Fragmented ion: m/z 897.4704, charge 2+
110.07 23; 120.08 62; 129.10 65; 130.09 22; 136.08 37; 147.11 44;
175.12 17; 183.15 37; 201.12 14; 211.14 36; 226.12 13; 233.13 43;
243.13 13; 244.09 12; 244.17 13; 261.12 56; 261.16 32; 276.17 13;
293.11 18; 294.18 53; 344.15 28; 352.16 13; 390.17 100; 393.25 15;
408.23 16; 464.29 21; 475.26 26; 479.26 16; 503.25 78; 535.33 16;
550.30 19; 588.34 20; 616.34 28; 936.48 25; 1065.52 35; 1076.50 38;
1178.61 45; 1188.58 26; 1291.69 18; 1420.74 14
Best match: IPYEILESNEAAAVFK
Conf.: 99%
Close rivals: n/a
Chemical formula: C83H128N18O26
Mass error: +0.9 ppm
Matched intensity: 80%
Peak identities: 390.17 int(PYE), 503.25 b4, 129.10 y1-H2O, 120.08 immonium F, 261.12 int(PY), 294.18 y2, 1178.61 y11, 147.11 y1, 233.13 int(PY-CO), 183.15 a2, 136.08 immonium Y, 211.14 b2, 1065.52 y10, 616.34 b5, 1188.58 b10, 475.26 a4, 936.48 y9, 130.09 y1-NH3, 464.29 y4, 588.34 a5, 1291.69 y12, 293.11 int(YE), 535.33 y5, 393.25 y3, 1420.74 y13, 276.17 y2-H2O, 243.13 int(EI), 244.09 int(NE)

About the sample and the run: The study's record names Spodoptera frugiperda and Trichoplusia ni. Recorded for this sample: strain: Sf21; material: cells; extract: tryptic peptides, high pH reversed-phase prefractionated; method: MaxQuant Andromeda peak list, HCD FTMS. The digesting enzyme was trypsin. Multiply charged fragments may be listed at their singly charged m/z, since the data were charge-deconvoluted.